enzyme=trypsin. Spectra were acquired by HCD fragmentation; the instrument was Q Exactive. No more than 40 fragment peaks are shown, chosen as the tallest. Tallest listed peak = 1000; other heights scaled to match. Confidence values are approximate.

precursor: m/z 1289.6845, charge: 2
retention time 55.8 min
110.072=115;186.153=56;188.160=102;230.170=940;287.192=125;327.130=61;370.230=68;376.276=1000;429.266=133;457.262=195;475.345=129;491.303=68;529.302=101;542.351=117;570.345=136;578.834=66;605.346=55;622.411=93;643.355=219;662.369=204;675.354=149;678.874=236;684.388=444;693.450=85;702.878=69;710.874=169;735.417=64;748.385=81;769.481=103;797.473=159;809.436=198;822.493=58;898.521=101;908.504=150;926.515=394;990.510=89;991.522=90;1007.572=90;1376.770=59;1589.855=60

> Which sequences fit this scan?
[+229.1629]-GM[+15.9949]SLNLEPDNVGVVVFGNDK[+229.1629] [near certain, 99%]

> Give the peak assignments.
y1 = 376.276 | cleaved tag = 230.170 | b5-CH4SO = 684.388 | b7-CH4SO = 926.515 | y4 = 662.369 | y5 = 809.436 | b3-CH4SO = 457.262 | b6-CH4SO = 797.473 | y6 = 908.504 | b4-CH4SO = 570.345 | b1 = 287.192 | b7 M+1 = 991.522 | y7 = 1007.572 | b7 = 990.510 | b5 = 748.385 | b2-CH4SO = 370.230 | y2 = 491.303 | internal PDN = 327.130 | y11 = 1376.770 | y3 = 605.346